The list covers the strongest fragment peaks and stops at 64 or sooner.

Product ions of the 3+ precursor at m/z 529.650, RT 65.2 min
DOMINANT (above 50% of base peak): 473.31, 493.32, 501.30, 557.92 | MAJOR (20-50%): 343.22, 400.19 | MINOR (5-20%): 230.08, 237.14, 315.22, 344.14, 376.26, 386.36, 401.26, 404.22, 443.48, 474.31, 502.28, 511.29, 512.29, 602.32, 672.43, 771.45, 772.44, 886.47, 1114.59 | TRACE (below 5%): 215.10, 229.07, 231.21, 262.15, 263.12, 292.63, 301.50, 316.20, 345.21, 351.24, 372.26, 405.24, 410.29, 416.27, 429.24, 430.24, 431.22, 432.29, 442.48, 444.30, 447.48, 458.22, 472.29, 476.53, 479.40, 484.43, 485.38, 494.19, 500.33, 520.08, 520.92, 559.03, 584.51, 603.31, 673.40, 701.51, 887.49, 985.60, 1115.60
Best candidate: [TMT6plex]-DTLLVDVEPK[TMT6plex]
Match probability: 99%
Mods: a TMT 6/10/11-plex tag on the N-terminus and a TMT 6/10/11-plex tag on K10
Calculated monoisotopic mass: 1585.9333 Da
Intensity explained: 60%
Cleavages seen: 6 of 9
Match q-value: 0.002
From protein: Small nuclear ribonucleoprotein Sm D1 (SNRPD1, P62314)
Residues: 77-86
Residues the ladder does not order: D1-L4
Assigned peaks: 237.14: y2++, 376.26: y1+, 386.36: b5++, 400.19: y5-H2O++ or y5-NH3++, 458.22: y6++, 473.31: y2+, 474.31: y2+ iso1, 493.32: b7++, 557.92: b8++, 602.32: y3+, 603.31: y3+ iso1, 672.43: b4+, 673.40: b4+ iso1, 771.45: b5+, 772.44: b5+ iso1, 886.47: b6+, 887.49: b6+ iso1, 985.60: b7+, 1114.59: b8+, 1115.60: b8+ iso1

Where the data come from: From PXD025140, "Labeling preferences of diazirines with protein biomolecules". Species of origin: Homo sapiens. The proteins had been digested by trypsin. Spectra from Orbitrap Fusion, fragmentation method CID. MS2 resolution: low (0.5 m/z tolerance).